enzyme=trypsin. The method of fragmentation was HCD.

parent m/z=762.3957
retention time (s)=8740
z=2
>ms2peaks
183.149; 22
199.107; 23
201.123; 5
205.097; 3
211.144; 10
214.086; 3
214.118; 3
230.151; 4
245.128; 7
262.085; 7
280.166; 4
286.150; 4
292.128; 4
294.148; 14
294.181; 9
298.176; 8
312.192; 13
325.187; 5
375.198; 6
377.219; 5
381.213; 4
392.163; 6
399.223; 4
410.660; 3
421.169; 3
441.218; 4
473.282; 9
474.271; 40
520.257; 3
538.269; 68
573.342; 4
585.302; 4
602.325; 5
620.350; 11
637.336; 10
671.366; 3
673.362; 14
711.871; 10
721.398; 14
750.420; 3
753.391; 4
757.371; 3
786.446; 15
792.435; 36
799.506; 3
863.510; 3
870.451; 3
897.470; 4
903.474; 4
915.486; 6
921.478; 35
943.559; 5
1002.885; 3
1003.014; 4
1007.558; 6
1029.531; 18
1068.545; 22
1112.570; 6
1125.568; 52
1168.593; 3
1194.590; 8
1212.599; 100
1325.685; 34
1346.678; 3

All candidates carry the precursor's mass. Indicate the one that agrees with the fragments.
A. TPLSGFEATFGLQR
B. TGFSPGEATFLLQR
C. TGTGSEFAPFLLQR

A
Matching the b and y ions to the spectrum gives 13 for A, 1 for B and 1 for C.

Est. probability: 99%
Matched peaks:
1212.599,y11
1125.568,y10
792.435,y7
921.478,y8
1325.685,y12
199.107,b2
1068.545,y9
183.149,internal-PL-CO
721.398,y6
312.192,b3
620.350,y5
211.144,internal-PL
711.871,y13²⁺
473.282,y4
294.181,b3-H2O
298.176,internal-PLS
1194.590,y11-H2O
201.123,internal-LS
585.302,b6-H2O
903.474,y8-H2O
286.150,y2-NH3
292.128,internal-SGF
753.391,prec-H2O²⁺
399.223,b4
280.166,internal-PLS-H2O
381.213,b4-H2O
421.169,internal-SGFE
205.097,internal-GF
Likely also present: VGVNM[Oxidation]GSLIVPFM[Oxidation]K, charge 2, m/z 762.40; its peaks: y2 294.148, y3 441.218, y4 538.269, y5 637.336, y6 750.420, y7 863.510, y9 1007.558